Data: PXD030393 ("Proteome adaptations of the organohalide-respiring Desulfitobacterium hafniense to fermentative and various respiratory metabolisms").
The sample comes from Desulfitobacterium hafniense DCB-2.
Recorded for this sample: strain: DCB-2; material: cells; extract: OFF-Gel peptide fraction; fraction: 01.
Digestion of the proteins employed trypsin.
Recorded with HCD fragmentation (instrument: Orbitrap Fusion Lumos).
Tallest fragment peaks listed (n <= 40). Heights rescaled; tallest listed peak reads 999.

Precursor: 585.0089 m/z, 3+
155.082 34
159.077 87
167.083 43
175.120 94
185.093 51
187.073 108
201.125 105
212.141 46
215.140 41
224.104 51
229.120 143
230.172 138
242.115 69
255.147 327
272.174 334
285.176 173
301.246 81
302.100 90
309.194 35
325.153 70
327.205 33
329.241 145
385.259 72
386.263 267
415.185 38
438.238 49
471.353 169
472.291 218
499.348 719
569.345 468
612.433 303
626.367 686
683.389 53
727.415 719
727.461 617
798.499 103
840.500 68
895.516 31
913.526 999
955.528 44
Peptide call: [TMT6plex]-VGILDADITGPSIPR (0.99)
Formula: C75[13C]4H134N19[15N]O24 | Intensity explained: 96% | Cleavages seen: 14 of 14 | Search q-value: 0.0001 | Protein match: Iron-sulfur cluster carrier protein (Dhaf_3049, B8G011) | Position in protein: 68-82 | Species: Desulfitobacterium hafniense | Precursor neutral mass: 1752.005 Da | Order not shown by the fragments: none
What each peak is:
155.082,GP internal
159.077,TG internal
167.083,PS-H2O internal
175.120,y1
185.093,PS internal
187.073,DA internal
201.125,SI internal
215.140,IT internal
224.104,GPS-H2O internal
229.120,LD internal
230.172,cleaved tag
242.115,GPS internal
255.147,y2-NH3
272.174,y2
285.176,y5^2
301.246,a1
302.100,DAD internal
329.241,b1
385.259,y3
386.263,b2
415.185,LDAD internal
471.353,a3
472.291,y4
499.348,b3
569.345,y5
612.433,b4
626.367,y6
727.415,y7
727.461,b5
798.499,b6
840.500,y8
895.516,b7-H2O
913.526,b7
955.528,y9